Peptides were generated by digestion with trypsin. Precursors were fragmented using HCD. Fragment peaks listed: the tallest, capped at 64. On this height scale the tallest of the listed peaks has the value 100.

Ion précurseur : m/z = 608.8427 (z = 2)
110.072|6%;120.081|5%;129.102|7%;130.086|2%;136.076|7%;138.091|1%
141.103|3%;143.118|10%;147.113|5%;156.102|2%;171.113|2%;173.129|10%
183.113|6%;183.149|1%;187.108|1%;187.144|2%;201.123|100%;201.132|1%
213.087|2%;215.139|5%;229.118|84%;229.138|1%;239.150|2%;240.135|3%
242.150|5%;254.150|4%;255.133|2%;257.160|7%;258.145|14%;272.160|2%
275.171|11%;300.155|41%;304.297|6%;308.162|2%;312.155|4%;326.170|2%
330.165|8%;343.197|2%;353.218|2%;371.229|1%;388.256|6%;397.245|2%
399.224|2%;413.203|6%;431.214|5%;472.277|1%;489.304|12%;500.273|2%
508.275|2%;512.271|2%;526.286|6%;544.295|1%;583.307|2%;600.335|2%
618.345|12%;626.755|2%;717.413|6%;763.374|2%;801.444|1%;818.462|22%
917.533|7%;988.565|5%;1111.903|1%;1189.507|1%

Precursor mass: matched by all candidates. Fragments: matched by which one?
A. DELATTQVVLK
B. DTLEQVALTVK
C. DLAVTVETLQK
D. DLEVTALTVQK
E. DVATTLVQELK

Pick C, DLAVTVETLQK. Totals of matched b and y ions: 1 for A, 2 for B, 13 for C, 4 for D and 1 for E.

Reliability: 0.99
Peaks accounted for: y1-H2O (129.10) | y1-NH3 (130.09) | internal AV-CO (143.12) | y1 (147.11) | internal AV (171.11) | internal TL-CO (187.14) | a2 (201.12) | internal TL (215.14) | b2 (229.12) | internal LQ (242.15) | y2-H2O (257.16) | y2-NH3 (258.15) | a3 (272.16) | y2 (275.17) | b3 (300.16) | internal TVE-H2O (312.16) | internal TVE (330.17) | internal TLQ (343.20) | y3-NH3 (371.23) | y3 (388.26) | b4 (399.22) | internal TVET (431.21) | y4-NH3 (472.28) | y4 (489.30) | b5 (500.27) | p-NH3^2 (600.34) | y5 (618.35) | y6 (717.41) | y7 (818.46) | y8 (917.53) | y9 (988.57)